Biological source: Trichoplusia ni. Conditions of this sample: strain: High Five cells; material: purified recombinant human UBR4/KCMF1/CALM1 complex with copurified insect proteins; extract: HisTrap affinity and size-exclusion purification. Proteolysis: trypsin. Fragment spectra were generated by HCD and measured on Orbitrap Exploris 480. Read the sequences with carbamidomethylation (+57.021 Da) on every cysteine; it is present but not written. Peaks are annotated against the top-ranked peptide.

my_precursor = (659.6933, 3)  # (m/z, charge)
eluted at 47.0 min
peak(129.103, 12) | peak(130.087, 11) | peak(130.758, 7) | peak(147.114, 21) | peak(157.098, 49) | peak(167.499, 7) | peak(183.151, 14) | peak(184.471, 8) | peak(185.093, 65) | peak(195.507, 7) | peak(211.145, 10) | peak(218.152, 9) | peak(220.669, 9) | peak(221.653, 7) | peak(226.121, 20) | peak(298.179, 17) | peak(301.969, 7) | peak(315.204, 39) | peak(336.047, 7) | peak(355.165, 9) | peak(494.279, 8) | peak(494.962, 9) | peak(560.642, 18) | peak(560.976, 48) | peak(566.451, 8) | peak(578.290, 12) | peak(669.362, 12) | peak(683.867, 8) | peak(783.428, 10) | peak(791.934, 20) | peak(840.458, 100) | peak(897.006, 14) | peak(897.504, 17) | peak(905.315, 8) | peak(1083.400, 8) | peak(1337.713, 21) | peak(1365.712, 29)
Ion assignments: 147.114 y1, 218.152 y2, 315.204 y3, 791.934 y14++, 840.458 y15++, 560.642 y15+++, 897.006 y16++, 185.093 b2, 298.179 b3, 1365.712 b12, 129.103 y1-H2O, 130.087 y1-NH3, 157.098 a2, 1337.713 a12, 183.151 internal-PL-CO, 211.145 internal-PL, 226.121 internal-PQ, 355.165 internal-PQE, 897.504 y16++ isotope
Candidates:
#1 SPLPQESDLLRESPLPAK 90%
Molecular formula: C87H145N23O29 | Error: +0.1 ppm | Explained intensity: 72% | Bond coverage: 7 of 17 | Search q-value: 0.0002 | Source protein: Microtubule-associated protein 1A-like (LOC113508695, A0A7E5X2Y6) | Protein's organism: Trichoplusia ni